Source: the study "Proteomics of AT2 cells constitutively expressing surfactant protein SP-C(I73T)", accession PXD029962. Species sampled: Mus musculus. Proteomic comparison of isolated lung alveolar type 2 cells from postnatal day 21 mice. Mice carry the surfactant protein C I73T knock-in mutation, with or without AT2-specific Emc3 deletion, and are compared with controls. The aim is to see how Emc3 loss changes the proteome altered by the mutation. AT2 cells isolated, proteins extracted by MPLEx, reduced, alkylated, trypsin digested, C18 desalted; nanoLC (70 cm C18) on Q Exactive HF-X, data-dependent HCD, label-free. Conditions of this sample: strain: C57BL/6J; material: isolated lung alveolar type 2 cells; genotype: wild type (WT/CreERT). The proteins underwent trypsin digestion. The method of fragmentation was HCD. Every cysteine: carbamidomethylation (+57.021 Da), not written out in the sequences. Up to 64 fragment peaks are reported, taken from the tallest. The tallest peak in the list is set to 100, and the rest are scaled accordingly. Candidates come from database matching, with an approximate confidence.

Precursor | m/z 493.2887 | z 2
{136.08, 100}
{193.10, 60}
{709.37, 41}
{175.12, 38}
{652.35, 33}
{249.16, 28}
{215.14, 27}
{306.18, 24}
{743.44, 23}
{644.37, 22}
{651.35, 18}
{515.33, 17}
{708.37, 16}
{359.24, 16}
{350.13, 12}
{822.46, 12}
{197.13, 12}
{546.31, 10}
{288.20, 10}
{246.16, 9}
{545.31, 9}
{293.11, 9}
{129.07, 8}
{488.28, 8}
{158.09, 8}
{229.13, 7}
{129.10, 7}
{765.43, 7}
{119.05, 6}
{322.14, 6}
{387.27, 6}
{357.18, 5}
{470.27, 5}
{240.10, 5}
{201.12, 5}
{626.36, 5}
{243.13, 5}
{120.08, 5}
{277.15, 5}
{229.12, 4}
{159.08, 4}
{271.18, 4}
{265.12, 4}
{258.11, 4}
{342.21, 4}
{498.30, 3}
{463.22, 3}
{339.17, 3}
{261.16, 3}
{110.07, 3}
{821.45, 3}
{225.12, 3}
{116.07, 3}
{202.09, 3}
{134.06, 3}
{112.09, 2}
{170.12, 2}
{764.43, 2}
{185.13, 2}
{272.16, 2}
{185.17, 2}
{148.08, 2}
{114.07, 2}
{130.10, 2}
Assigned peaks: 112.09 is imm R-NH3, 158.09 is y1-NH3, 175.12 is y1, 215.14 is a2, 225.12 is b2-H2O, 243.13 is b2, 271.18 is y2-NH3, 288.20 is y2, 339.17 is internal-VEQ-H2O, 357.18 is internal-VEQ, 387.27 is y3, 498.30 is y4-NH3, 515.33 is y4, 626.36 is y5-H2O, 644.37 is y5, 743.44 is y6
Suggested sequence: EIVEQVIR [0.99]
Formula: C43H76N12O14
Bonds covered: 6 of 7
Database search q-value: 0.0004
Protein: Hydroxylysine kinase (Hykk, Q5U5V2)
Residues: 201-208
Taxon: Mus musculus